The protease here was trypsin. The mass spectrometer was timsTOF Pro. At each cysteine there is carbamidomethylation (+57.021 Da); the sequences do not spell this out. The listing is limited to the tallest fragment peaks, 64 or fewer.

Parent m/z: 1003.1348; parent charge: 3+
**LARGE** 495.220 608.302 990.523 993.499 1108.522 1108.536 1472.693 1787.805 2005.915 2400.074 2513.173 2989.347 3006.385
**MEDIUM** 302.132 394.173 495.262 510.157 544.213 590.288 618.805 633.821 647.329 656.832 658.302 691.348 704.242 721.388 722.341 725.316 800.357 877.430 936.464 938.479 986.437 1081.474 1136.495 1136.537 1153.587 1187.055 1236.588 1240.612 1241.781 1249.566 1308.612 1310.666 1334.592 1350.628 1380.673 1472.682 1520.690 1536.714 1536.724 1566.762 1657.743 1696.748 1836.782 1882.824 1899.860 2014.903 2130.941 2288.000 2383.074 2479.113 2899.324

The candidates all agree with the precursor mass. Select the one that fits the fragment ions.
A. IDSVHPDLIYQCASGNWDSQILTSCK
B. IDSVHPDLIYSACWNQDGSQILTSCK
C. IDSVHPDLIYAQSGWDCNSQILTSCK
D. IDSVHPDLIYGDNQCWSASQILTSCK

Select B (IDSVHPDLIYSACWNQDGSQILTSCK).

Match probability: 99%
Identified fragments:
- internal-DSV, 302.132
- y3, 394.173
- y4, 495.220
- internal-WNQD, 544.213
- y5-H2O, 590.288
- y5, 608.302
- y11++, 618.805
- b12-H2O++, 647.329
- y6, 721.388
- b8, 877.430
- y8, 936.464
- b9, 990.523
- y9, 993.499
- y10, 1108.536
- b10, 1153.587
- y11, 1236.588
- b11, 1240.612
- y12, 1350.628
- y13, 1536.714
- b14, 1657.743
- y14, 1696.748
- y16-H2O, 1836.782
- b16-NH3, 1882.824
- b16, 1899.860
- b17, 2014.903
- y18, 2130.941
- b21-NH3, 2383.074
- b21, 2400.074
- b22, 2513.173